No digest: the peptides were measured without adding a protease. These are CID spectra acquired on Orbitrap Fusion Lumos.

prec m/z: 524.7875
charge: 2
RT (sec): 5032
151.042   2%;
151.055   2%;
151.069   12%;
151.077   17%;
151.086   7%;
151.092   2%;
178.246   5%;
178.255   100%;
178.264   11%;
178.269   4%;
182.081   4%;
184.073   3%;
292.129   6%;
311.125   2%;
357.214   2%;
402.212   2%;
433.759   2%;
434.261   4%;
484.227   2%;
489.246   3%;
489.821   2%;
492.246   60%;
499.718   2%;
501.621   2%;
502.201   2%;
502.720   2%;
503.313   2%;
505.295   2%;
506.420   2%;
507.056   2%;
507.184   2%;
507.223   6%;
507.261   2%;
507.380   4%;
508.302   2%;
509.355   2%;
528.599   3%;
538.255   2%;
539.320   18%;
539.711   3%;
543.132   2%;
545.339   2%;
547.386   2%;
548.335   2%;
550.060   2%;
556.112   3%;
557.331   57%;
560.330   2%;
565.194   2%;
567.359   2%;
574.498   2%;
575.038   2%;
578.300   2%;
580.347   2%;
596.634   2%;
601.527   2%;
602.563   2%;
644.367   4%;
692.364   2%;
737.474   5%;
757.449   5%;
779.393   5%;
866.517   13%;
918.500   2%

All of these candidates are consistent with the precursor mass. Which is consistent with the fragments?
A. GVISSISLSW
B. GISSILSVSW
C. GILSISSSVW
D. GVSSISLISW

A fits best. The number of matched b and y ions is 8 for A, 2 for B, 0 for C and 3 for D.

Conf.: firm, 99%
Peak labels:
  492.25 y4+
  557.33 b6+
  539.32 b6-H2O+
  292.13 y2+
  779.39 y7+
  757.45 b8+
  644.37 b7+
  357.21 b4+
  692.36 y6+